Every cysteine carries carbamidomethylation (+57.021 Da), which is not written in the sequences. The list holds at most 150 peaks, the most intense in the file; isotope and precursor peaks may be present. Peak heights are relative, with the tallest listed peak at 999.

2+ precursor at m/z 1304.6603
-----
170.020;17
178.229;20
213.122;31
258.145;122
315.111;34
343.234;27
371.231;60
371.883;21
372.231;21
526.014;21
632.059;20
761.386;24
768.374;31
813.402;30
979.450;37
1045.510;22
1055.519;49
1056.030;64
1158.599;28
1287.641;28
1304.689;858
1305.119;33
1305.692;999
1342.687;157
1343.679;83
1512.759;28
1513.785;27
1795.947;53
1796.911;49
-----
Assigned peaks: 1342.687: y12, 1512.759: y14, 1795.947: y17, 1055.519: y20^2, 258.145: b3, 371.231: b4, 813.402: b8, 979.450: b10-H2O, 1158.599: b23-NH3^2, 343.234: a4, 372.231: b4+i, 1056.030: y20^2+i, 1343.679: y12+i
Peptide matches:
  SAVLQPGCPSVGIPHSGYVNAQLEK (90%)
Theoretical neutral mass: 2607.3115 Da; Matched intensity: 25%; Cleavages seen: 6 of 24; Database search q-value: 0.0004; Protein match: Vacuolar protein sorting-associated protein 18 homolog (VPS18, Q9P253); Location: 15-39; Observed mass: 2607.306 Da; Order not fixed by the main ion series: S1-V3, P6-C8, P9-V11, G12-I13, P14-K25

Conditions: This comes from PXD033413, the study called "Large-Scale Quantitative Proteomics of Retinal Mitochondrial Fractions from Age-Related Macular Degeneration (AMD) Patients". Derived from Homo sapiens. Sample details: material: retinal pigment epithelium, organelle-enriched fraction; clinical group: early AMD (Minnesota Grading System stage 2). Digestion enzyme: trypsin. Instrument for these spectra: Orbitrap Fusion Lumos.